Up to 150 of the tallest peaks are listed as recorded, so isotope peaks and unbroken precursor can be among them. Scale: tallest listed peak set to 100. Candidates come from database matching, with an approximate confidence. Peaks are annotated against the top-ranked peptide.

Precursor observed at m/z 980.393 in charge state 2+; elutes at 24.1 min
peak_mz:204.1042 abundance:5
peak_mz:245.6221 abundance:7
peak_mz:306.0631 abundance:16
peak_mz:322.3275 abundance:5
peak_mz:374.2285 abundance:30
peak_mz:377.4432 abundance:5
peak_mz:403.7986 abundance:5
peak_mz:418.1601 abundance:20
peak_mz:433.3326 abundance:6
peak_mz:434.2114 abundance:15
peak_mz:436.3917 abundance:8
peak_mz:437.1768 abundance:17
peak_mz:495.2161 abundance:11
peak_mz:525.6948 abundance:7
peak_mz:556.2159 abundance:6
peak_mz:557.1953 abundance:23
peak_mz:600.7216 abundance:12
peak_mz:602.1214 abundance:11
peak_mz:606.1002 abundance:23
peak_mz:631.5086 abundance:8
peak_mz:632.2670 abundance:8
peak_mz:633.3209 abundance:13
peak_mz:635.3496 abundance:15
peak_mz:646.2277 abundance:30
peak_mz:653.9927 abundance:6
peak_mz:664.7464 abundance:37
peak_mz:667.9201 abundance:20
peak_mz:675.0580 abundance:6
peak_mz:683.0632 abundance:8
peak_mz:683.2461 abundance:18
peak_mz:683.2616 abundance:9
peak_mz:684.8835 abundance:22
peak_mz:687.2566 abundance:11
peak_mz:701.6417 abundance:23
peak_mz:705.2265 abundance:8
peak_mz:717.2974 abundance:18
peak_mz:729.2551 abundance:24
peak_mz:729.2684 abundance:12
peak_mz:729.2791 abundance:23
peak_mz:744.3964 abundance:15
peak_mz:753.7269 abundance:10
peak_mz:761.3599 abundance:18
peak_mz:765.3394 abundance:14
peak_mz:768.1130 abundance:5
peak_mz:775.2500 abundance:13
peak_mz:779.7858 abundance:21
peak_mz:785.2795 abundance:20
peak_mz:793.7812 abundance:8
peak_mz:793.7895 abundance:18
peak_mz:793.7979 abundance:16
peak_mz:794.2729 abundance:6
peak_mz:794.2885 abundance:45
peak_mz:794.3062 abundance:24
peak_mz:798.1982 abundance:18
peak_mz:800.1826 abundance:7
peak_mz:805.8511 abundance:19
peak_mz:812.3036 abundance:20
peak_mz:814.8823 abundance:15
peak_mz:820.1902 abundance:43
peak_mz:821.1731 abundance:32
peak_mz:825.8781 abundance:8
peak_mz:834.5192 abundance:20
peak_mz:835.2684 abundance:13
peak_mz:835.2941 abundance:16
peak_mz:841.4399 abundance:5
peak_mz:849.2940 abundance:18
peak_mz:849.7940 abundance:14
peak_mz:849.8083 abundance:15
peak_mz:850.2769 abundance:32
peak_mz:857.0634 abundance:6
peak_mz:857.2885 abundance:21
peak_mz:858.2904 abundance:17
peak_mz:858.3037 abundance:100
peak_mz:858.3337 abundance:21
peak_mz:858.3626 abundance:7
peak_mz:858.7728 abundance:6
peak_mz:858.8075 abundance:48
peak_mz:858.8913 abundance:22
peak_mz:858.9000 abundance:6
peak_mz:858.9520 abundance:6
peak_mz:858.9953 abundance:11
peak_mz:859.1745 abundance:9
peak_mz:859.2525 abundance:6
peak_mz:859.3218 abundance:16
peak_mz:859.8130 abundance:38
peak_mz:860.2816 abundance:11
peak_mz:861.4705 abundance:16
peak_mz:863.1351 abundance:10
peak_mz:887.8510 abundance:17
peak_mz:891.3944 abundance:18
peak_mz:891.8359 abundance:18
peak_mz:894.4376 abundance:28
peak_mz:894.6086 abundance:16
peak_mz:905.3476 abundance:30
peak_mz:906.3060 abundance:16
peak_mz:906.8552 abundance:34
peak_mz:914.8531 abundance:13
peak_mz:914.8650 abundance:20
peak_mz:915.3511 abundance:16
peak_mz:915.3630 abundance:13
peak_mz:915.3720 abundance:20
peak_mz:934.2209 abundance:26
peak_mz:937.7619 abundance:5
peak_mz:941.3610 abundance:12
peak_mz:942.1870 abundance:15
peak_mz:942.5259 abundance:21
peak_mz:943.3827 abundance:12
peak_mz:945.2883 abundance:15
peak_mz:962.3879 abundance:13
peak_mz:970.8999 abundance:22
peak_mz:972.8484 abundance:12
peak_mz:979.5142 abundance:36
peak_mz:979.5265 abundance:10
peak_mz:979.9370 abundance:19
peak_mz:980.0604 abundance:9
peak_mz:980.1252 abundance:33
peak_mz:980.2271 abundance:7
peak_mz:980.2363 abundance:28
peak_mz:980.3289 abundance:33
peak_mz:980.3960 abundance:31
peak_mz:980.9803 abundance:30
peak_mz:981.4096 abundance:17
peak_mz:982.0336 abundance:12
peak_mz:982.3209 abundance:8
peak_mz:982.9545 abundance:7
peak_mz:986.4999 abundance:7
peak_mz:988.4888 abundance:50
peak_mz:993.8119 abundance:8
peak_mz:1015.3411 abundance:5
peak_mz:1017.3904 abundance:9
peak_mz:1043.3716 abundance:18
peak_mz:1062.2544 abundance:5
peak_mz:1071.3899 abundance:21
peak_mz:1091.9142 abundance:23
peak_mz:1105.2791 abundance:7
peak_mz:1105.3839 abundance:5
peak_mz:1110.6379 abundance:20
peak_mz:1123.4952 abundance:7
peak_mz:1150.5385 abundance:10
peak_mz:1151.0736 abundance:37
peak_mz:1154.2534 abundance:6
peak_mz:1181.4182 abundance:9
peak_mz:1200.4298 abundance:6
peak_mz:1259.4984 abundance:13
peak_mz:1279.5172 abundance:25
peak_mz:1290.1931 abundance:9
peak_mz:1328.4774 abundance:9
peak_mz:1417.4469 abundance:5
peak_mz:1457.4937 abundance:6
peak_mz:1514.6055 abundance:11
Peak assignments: y3 at 374.2285 | y6 at 761.3599 | b6 at 683.2616 | b7 at 812.3036 | b8 at 941.3610 | b11 at 1328.4774 | b11²⁺ at 664.7464 | b12 at 1457.4937 | b12²⁺ at 729.2684 | b13²⁺ at 793.7812 | b14²⁺ at 858.3037 | b15²⁺ at 914.8531 | y10-H2O at 1259.4984 | b7-H2O at 794.2885 | b10-H2O at 1181.4182 | b14-H2O²⁺ at 849.2940 | parent²⁺ at 980.3960 | b14-H2O²⁺ M+1 at 849.7940 | b15²⁺ M+1 at 915.3511 | b15²⁺ M+1 at 915.3630
Proposed sequence: HASEEEEEEEEEEELL (99%)
Elemental formula: C79H118N18O40
Share of listed intensity explained: 18%
Source protein: Transcription termination factor 4, mitochondrial (Mterf4, Q8BVN4)
Measured neutral mass: 1958.771 Da

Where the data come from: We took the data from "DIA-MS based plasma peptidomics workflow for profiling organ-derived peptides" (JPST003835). The origin of the sample is Mus musculus. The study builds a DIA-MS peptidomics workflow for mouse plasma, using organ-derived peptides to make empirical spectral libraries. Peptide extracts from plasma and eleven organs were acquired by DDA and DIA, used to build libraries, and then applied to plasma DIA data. The sample: material: liver; extract: endogenous peptide extract. Digestion: none; peptides measured without protease treatment. The measurements were made on timsTOF HT.